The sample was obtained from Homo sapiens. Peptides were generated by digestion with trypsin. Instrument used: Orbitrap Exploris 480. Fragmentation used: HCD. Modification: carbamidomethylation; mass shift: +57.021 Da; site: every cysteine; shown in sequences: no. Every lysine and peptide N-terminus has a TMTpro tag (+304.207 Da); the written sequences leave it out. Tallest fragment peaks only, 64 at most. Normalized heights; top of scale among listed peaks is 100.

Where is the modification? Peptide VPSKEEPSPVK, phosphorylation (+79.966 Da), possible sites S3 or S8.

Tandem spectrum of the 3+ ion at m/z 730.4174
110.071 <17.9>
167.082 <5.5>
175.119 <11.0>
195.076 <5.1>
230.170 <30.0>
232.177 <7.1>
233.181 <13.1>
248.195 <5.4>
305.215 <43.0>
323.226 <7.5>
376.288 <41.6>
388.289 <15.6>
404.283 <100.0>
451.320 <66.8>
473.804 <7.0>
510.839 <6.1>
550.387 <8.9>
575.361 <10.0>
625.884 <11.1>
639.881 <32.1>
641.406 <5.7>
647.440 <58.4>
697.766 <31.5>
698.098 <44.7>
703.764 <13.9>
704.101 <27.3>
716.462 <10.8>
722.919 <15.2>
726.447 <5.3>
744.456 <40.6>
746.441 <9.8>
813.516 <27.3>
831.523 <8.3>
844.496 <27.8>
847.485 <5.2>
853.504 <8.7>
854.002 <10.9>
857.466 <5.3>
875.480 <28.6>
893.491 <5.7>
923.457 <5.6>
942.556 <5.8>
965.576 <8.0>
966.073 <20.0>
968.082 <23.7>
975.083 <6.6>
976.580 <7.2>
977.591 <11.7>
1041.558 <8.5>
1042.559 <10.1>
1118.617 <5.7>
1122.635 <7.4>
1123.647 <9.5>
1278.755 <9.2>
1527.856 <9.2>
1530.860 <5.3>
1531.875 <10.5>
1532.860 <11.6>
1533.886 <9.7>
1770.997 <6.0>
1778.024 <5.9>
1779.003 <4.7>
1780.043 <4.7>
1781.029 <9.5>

S8 is the site: VPSKEEPS[Phospho]PVK. For b5++ at 575.361, b6++ at 639.881 and b6 at 1278.755, S8 gives a match and placement on S3 gives none.

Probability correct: 0.99
Ions assigned:
y1 +K: 451.32
y2 +V: 550.39
y3 +P: 647.44
y10++: 893.49
b1 +V: 404.28
b4++ +PSK: 510.84
b5++ +E: 575.36
b6 +E: 1278.76
b6++: 639.88
y4-H3PO4: 716.46
y5-H3PO4: 813.52
y6-H3PO4: 942.56
y10-H3PO4++: 844.50
b8-H3PO4++: 722.92
a1: 376.29
precursor-H3PO4+++: 697.77
int(PSKE): 746.44
int(PSKEE): 875.48
whole tag: 305.22
precursor-H3PO4+++ 13C: 698.10